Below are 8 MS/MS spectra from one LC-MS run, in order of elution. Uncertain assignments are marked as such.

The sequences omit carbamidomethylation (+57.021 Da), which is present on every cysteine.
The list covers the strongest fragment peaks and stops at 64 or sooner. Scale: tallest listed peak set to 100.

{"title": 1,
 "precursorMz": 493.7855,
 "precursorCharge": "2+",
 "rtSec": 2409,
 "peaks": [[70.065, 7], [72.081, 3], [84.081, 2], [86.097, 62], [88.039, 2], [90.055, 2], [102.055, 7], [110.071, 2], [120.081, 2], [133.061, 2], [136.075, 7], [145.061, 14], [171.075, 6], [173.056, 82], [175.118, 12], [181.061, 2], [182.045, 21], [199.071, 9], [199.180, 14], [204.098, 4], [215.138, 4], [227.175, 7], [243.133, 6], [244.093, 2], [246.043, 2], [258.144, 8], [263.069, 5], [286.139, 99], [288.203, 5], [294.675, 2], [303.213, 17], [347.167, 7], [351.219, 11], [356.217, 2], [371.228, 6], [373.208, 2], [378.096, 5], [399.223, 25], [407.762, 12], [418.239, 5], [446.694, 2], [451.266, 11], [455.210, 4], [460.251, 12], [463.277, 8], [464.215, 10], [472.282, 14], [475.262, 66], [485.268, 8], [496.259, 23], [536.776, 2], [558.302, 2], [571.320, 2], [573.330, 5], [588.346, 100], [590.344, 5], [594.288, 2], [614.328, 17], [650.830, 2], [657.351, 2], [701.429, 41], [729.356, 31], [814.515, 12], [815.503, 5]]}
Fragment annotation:
ion	m/z
y2	303.21
y3	418.24
y4	475.26
y5	588.35
y5(2+)	294.68
y6	701.43
y6(2+)	351.22
y7	814.52
y7(2+)	407.76
b1	173.06
b2	286.14
b3	399.22
y5-17	571.32
a1	145.06
a2	258.14
a3	371.23
p-17(2+)	485.27
internal LI-28	199.18
internal LI	227.18
imm(K-17)	84.08
imm(L/I)	86.10
imm(D)	88.04
imm(E)	102.06
Putative peptide: [Carbamyl]-ELIIGDRK
Probability: 90%
Mass error: +0.8 ppm; From protein: ATP synthase subunit alpha (atpA, P27179); Location: 166-173; Taxon: Synechocystis sp.; Residues the ladder does not order: R7-K8

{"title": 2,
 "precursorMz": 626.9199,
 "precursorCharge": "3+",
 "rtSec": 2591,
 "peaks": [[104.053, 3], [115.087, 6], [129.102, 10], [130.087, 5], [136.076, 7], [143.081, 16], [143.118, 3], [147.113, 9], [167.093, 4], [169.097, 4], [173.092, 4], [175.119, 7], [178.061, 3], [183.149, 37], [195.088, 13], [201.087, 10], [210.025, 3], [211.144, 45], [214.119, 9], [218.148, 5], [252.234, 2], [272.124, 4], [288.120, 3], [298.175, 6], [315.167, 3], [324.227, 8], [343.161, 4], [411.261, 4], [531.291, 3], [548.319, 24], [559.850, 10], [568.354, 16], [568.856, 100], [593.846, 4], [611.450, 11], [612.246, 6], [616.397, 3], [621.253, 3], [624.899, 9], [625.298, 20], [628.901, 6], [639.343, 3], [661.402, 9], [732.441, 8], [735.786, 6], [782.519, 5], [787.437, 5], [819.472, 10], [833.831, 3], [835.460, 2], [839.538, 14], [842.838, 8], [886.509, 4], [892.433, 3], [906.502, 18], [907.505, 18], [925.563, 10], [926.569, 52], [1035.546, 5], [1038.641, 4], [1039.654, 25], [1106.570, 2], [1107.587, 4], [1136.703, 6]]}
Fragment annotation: nothing assigned
Putative peptide: no reliable match

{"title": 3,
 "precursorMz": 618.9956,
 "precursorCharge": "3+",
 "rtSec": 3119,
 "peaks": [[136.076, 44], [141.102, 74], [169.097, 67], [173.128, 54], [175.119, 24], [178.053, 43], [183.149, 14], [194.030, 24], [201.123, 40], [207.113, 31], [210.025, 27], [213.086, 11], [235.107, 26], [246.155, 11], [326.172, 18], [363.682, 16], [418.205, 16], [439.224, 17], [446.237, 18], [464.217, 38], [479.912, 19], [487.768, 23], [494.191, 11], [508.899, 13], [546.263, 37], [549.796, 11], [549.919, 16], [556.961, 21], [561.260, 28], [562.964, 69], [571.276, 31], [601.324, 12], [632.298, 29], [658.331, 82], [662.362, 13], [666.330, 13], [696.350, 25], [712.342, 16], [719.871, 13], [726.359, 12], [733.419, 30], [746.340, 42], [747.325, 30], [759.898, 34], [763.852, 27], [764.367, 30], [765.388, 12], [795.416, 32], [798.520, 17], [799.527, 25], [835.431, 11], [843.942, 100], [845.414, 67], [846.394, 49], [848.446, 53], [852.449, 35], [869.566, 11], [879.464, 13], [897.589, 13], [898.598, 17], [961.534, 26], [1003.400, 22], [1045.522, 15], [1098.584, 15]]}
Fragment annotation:
ion	m/z
y1	175.12
y7	733.42
y8	848.45
y9	961.53
y10	1098.58
y10(2+)	549.80
y14(2+)	759.90
y15(2+)	795.42
y16(2+)	843.94
y16(3+)	562.96
y17(2+)	879.46
b2	169.10
y16-17(2+)	835.43
a2	141.10
Putative peptide: PAPATTFAHLDGTTVLSR
Probability: 99%
Mass error: +0.8 ppm; From protein: ATP synthase subunit beta (atpD, P26527); Location: 327-344; Taxon: Synechocystis sp.; Residues the ladder does not order: T5-A8, G12-S17

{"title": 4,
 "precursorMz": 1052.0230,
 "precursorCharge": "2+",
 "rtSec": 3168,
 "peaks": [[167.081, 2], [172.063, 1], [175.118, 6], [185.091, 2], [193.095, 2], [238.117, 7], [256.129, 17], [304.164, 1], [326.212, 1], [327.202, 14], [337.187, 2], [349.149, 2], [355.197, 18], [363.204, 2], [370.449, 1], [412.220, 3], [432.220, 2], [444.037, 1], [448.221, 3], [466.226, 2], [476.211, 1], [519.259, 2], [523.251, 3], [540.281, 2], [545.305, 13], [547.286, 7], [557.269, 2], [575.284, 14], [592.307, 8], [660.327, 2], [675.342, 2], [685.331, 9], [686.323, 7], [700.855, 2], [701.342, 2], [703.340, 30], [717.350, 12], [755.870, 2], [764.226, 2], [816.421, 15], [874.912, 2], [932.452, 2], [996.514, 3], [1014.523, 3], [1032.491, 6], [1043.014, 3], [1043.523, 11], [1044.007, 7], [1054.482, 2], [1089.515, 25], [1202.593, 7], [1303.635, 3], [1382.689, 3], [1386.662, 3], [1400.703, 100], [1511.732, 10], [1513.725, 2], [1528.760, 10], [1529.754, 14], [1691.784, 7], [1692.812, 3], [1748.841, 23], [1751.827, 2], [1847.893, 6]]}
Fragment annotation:
ion	m/z
y1	175.12
y2	304.16
y3	432.22
y4	545.31
y5	660.33
y6	717.35
y7	816.42
y9	1032.49
y10	1089.52
y11	1202.59
y12	1303.64
y13	1400.70
y13(2+)	700.86
y14	1528.76
y16	1748.84
y16(2+)	874.91
y17	1847.89
b2	185.09
b3	256.13
b4	355.20
b5	412.22
b6	575.28
b7	703.34
b10	1014.52
y13-18	1382.69
y14-17	1511.73
y14-18(2+)	755.87
b2-18	167.08
b3-18	238.12
b4-18	337.19
b6-18	557.27
b7-18	685.33
b7-17	686.32
b10-18	996.51
a4	327.20
a6	547.29
a7	675.34
p-18(2+)	1043.01
p-17(2+)	1043.52
internal GYQ	349.15
internal VGYQ	448.22
y14+i	1529.75
Putative peptide: PSAVGYQPTLGTDVGDLQER
Probability: 99%
Mass error: +1.6 ppm; From protein: ATP synthase subunit beta (atpD, P26527); Location: 283-302; Taxon: Synechocystis sp.; Residues the ladder does not order: P1-S2, T12-D13

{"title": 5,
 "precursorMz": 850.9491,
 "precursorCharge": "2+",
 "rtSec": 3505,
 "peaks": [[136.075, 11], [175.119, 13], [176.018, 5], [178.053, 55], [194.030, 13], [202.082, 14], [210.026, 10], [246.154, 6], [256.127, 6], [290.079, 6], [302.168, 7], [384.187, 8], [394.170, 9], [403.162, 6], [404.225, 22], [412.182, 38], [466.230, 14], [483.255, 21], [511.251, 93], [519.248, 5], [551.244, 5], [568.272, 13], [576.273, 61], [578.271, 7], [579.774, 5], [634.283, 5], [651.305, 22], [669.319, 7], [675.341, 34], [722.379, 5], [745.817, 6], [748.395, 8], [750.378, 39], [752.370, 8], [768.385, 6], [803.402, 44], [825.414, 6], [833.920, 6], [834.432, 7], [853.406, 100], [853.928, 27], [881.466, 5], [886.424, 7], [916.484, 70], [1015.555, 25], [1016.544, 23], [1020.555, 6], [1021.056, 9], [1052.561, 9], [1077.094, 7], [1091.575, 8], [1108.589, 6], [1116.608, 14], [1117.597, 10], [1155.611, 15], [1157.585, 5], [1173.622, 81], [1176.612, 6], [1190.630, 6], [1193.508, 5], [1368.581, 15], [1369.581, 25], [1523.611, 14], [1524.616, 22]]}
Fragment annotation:
ion	m/z
y1	175.12
y2	246.15
y4	404.23
y5	519.25
y6	576.27
y7	675.34
y8	803.40
y9	916.48
y10	1015.56
y11	1116.61
y12	1173.62
y12-18	1155.61
b4-17	412.18
b5-17	511.25
b6-17	568.27
b7-17	669.32
b8-17	768.39
b9-17	881.47
b11-17	1108.59
internal SN	202.08
Putative peptide: QVSNVGTVLQVGDGTAR
Probability: 99%
Mass error: -1.0 ppm; From protein: ATP synthase subunit alpha (atpA, P27179); Location: 25-41; Taxon: Synechocystis sp.; Residues the ladder does not order: Q1-V5, G14-T15

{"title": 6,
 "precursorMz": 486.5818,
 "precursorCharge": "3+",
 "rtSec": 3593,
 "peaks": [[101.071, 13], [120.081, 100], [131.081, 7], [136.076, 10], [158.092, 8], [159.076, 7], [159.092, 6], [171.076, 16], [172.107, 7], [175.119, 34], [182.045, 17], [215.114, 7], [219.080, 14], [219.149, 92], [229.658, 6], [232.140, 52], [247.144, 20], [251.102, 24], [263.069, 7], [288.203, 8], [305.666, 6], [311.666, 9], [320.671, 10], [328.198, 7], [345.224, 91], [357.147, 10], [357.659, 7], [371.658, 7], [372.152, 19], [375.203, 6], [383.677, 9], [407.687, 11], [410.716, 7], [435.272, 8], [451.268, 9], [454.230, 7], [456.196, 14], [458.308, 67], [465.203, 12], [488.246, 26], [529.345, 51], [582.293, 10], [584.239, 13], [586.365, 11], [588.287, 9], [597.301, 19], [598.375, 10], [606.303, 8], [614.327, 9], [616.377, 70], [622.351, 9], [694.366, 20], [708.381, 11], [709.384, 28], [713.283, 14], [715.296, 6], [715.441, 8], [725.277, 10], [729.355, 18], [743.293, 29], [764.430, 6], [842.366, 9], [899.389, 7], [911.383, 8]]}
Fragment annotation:
ion	m/z
y1	175.12
y2	232.14
y3	345.22
y4	458.31
y4(2+)	229.66
y5	529.35
y6	616.38
y7	715.44
y12(2+)	606.30
b2	247.14
b3	375.20
b7	743.29
b8	842.37
y1-17	158.09
y2-17	215.11
y3-17	328.20
y12-18(2+)	597.30
b7-18	725.28
b9-18	911.38
a2	219.15
a7	715.30
internal SA-28	131.08
internal SA	159.08
imm(Q)	101.07
imm(F)	120.08
Putative peptide: FVQAGSEVSALLGR + an aluminium ion in place of three protons (+23.958 Da) (site open)
Probability: 90%
From protein: ATP synthase subunit beta (atpD, P26527); Location: 268-281; Taxon: Synechocystis sp.

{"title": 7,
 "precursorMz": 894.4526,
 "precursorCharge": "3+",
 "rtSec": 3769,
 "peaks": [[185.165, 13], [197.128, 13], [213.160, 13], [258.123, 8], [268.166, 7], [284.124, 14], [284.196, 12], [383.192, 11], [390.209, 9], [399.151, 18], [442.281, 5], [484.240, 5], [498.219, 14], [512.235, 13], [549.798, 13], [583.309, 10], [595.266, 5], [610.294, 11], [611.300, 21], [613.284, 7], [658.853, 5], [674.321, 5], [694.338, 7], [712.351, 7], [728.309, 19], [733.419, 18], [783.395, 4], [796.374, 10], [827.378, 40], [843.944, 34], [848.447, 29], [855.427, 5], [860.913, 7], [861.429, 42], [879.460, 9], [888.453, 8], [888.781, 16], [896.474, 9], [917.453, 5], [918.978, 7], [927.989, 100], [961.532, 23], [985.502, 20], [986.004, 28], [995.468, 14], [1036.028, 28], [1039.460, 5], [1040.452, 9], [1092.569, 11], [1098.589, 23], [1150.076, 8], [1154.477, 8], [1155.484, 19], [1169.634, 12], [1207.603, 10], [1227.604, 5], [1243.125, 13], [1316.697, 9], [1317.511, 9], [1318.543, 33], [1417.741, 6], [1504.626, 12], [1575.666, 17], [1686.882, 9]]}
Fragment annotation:
ion	m/z
y7	733.42
y8	848.45
y9	961.53
y10	1098.59
y10(2+)	549.80
y11	1169.63
y12	1316.70
y12(2+)	658.85
y13	1417.74
y16	1686.88
y16(2+)	843.94
y17(2+)	879.46
y18(2+)	927.99
y19(2+)	985.50
y20(2+)	1036.03
y21(2+)	1092.57
y22(2+)	1150.08
y23(2+)	1207.60
y25(3+)	861.43
b2	197.13
b3	268.17
b4	383.19
b5	498.22
b6	611.30
b7	712.35
b8	827.38
b10	995.47
b17(2+)	860.91
b18(2+)	917.45
y18-18(2+)	918.98
b7-18	694.34
a6	583.31
p-18(3+)	888.45
p-17(3+)	888.78
internal VL-28	185.17
internal VL	213.16
internal PAD	284.12
internal PADD	399.15
internal PADDL	512.24
internal PADDLT	613.28
y19(2+)+i	986.00
Putative peptide: VPADDLTDPAPATTFAHLDGTTVLSR
Probability: 90%
Runners-up: PVADDLTDPAPATTFAHLDGTTVLSR, probability 10%
The peaks leave doubt about the order of one residue pair.
Mass error: +0.6 ppm; From protein: ATP synthase subunit beta (atpD, P26527); Location: 319-344; Taxon: Synechocystis sp.; Residues the ladder does not order: P11-T13, G20-R26

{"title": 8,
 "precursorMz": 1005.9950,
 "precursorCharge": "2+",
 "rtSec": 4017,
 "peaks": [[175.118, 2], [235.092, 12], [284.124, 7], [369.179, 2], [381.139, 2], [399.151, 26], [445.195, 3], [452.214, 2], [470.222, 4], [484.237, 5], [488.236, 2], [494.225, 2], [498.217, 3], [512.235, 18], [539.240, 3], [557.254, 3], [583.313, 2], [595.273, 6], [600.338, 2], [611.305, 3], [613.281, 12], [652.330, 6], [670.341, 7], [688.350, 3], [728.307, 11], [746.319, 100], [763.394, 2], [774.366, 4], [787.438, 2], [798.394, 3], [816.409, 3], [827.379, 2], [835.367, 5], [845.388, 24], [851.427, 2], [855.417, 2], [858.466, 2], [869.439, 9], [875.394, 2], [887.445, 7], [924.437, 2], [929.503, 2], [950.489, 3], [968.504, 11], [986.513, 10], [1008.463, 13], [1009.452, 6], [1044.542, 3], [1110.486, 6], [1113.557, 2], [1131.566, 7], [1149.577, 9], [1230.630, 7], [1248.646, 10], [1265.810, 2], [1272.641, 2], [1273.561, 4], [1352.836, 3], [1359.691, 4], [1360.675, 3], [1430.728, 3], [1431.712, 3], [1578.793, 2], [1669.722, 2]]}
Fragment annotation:
ion	m/z
y1	175.12
y7	787.44
y8	858.47
y9	929.50
y10	1044.54
y12	1272.64
y13	1359.69
y14	1430.73
Putative peptide: AFSQFASDLDAATQAQLAR
Probability: 85%
Mass error: -2.6 ppm; From protein: ATP synthase subunit alpha (atpA, P27179); Location: 395-413; Taxon: Synechocystis sp.; Residues the ladder does not order: A1-F5, D8-L9, T13-A18

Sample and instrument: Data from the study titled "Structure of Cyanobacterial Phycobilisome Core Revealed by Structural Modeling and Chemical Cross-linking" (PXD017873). Sample origin: Synechocystis sp. PCC 6803 substr. GT-S. Sample conditions: treatment: BS3 chemical cross-linking. Proteins were subjected to digestion with trypsin. Instrument: Q Exactive HF.